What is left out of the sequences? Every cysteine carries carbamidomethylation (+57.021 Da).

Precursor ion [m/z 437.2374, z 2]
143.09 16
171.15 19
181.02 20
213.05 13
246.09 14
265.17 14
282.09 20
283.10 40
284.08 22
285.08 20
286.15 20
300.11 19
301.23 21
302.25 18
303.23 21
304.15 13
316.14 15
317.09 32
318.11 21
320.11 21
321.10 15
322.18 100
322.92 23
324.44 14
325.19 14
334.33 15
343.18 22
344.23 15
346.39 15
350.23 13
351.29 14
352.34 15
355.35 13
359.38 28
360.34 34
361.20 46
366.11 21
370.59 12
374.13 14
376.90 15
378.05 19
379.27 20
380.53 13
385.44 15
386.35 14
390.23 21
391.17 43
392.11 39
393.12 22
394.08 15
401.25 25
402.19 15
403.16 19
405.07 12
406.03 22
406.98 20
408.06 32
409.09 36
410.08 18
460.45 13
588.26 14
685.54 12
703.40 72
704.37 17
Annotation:
  246.09 y2
  361.20 y3
  460.45 y4
  588.26 y5
  703.40 y6
  409.09 y7++
  171.15 b2
  143.09 a2
  704.37 y6 isotope
Shortlist:
  GIDQVDVK	confident, 99%
Chemical formula: C37H64N10O14 | Error: -0.1 ppm | Explained intensity: 18% | Backbone bonds with an ion: 6 of 7 | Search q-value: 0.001

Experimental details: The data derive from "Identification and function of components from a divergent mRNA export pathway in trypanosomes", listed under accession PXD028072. The analysed material came from Trypanosoma cruzi Dm28c. Sample details: strain: Dm28c; genotype: wild type. Proteolysis: trypsin. Spectra were acquired on LTQ Orbitrap XL ETD. The fragment scans are low resolution (about ±0.5 m/z).